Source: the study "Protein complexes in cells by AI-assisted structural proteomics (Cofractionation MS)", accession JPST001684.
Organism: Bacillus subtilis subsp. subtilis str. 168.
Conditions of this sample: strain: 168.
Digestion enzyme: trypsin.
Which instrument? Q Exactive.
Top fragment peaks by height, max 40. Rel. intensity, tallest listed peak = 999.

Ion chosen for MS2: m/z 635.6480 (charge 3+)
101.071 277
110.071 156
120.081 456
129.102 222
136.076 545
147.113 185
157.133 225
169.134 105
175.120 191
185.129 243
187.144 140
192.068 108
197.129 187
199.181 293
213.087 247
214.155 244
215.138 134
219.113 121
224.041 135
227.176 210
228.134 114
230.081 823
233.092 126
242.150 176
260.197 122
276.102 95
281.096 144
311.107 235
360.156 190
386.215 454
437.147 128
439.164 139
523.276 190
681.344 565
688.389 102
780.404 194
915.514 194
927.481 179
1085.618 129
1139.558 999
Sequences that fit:
- YM(+15.99)QILTPDFVSAHPNR (prob. 0.99)
Mods: oxidation on M2
Error: -1.5 ppm
Matched intensity: 67%
Order taken from the database: Y1-M2, I4-T6, P7-D8, S11-A12, P14-N15
Explained peaks:
101.071 277 imm. Q
110.071 156 imm. H
120.081 456 imm. F
129.102 222 none
136.076 545 imm. Y
147.113 185 none
157.133 225 none
169.134 105 none
175.120 191 y1
185.129 243 none
187.144 140 int. LT-CO
192.068 108 none
197.129 187 int. LT-H2O
199.181 293 int. IL-CO
213.087 247 int. PD
214.155 244 int. QI-CO
215.138 134 int. LT
219.113 121 none
224.041 135 none
227.176 210 int. IL
228.134 114 none
230.081 823 none
233.092 126 none
242.150 176 int. QI
260.197 122 none
276.102 95 int. M(+15.99)Q
281.096 144 none
311.107 235 b2
360.156 190 int. PDF
386.215 454 y3
437.147 128 none
439.164 139 b3
523.276 190 y4
681.344 565 y6
688.389 102 none
780.404 194 y7
915.514 194 none
927.481 179 y8
1085.618 129 none
1139.558 999 y10